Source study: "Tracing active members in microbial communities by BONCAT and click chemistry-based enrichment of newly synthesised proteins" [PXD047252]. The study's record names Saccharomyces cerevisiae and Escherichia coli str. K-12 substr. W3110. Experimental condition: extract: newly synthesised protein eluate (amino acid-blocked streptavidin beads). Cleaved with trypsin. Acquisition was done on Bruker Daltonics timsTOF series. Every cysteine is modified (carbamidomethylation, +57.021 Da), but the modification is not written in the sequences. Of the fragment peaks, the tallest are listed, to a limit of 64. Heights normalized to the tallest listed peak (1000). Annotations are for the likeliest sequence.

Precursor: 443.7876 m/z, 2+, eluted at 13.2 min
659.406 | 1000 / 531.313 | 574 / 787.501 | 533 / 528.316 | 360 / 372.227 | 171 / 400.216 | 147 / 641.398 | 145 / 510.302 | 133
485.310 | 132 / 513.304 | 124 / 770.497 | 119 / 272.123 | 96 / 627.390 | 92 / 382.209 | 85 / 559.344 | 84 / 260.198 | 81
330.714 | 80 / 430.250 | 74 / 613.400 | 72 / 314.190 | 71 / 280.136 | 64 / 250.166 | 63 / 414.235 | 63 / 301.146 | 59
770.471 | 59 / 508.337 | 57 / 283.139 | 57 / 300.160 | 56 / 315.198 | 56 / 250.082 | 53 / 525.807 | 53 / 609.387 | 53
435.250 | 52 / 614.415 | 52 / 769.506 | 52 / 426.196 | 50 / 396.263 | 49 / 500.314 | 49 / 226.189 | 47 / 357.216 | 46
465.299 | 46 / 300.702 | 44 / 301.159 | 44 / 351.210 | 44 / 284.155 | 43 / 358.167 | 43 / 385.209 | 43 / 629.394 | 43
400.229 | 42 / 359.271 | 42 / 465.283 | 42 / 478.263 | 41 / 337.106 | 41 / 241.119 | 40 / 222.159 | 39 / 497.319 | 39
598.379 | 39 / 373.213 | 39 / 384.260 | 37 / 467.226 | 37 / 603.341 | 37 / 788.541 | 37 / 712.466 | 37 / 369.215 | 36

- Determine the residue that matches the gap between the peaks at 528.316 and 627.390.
  Observed difference: 99.074. Matching residue: valine (V). Residue mass: 99.068.

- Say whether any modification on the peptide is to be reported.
  Nope.

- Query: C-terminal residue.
  Lysine, K.

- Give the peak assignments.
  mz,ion
260.198,y(2)
359.271,y(3)
531.313,y(5)
659.406,y(6)
787.501,y(7)
528.316,b(5)
627.390,b(6)
314.190,b(6)(2+)
513.304,y(5)-H2O
641.398,y(6)-H2O
769.506,y(7)-H2O
770.471,y(7)-NH3
396.263,b(4)-NH3
510.302,b(5)-H2O
272.123,internal-GDV
385.209,internal-GDVL

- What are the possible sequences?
  VKKGDVLK, 0.99

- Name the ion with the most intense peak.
  At m/z 659.406: y(6), corresponding to the last 6 residues (KGDVLK), charge 1+.

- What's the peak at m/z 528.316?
  What appears at m/z 528.316 is b(5), namely the first 5 residues (VKKGD), charge 1+.

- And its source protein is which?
  Large ribosomal subunit protein uL14 (rplN, P0ADY5, Escherichia coli), residues 52 to 59.

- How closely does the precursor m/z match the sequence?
  theoretical_mz=443.7897; error=-4.6 ppm.